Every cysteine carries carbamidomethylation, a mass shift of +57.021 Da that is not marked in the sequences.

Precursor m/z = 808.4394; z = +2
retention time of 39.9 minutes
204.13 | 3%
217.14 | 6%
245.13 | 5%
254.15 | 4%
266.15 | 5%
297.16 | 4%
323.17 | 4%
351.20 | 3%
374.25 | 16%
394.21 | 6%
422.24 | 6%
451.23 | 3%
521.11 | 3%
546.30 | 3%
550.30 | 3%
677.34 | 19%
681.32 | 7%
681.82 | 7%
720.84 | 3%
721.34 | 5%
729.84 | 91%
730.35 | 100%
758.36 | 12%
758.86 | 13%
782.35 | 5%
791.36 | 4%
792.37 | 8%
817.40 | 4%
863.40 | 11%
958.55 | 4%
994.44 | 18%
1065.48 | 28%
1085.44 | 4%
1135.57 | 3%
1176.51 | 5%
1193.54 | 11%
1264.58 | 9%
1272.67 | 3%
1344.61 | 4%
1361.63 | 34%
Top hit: MIVENAGLEGSVVIGK
Match confidence: 0.90
Modifications: none | Elemental formula: C70H122N18O23S | Theoretical neutral mass: 1614.8651 Da | Precursor mass error: -0.5 ppm | Intensity explained: 4% | Bond coverage: 4 of 15 | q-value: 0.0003 | Source protein: Mitochondrial heat shock protein 60-like protein (CTHT_0006080, G0RYB3) | Location: 481-496 | Protein's organism: Chaetomium thermophilum | Measured neutral mass: 1614.864 Da
Ion assignments:
204.13 | 3% y2
217.14 | 6% a2
245.13 | 5% b2
254.15 | 4% none
266.15 | 5% none
297.16 | 4% none
323.17 | 4% none
351.20 | 3% none
374.25 | 16% none
394.21 | 6% none
422.24 | 6% none
451.23 | 3% none
521.11 | 3% none
546.30 | 3% none
550.30 | 3% none
677.34 | 19% none
681.32 | 7% none
681.82 | 7% none
720.84 | 3% none
721.34 | 5% none
729.84 | 91% none
730.35 | 100% none
758.36 | 12% none
758.86 | 13% none
782.35 | 5% none
791.36 | 4% none
792.37 | 8% none
817.40 | 4% none
863.40 | 11% none
958.55 | 4% y10
994.44 | 18% none
1065.48 | 28% none
1085.44 | 4% none
1135.57 | 3% none
1176.51 | 5% none
1193.54 | 11% none
1264.58 | 9% none
1272.67 | 3% y13
1344.61 | 4% none
1361.63 | 34% none

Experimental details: Taxonomy: Thermochaetoides thermophila. Conditions of this sample: material: purified mitochondrial complex I. Proteolysis was carried out with trypsin. Instrument used: Orbitrap Fusion Lumos. Fragmentation used: HCD.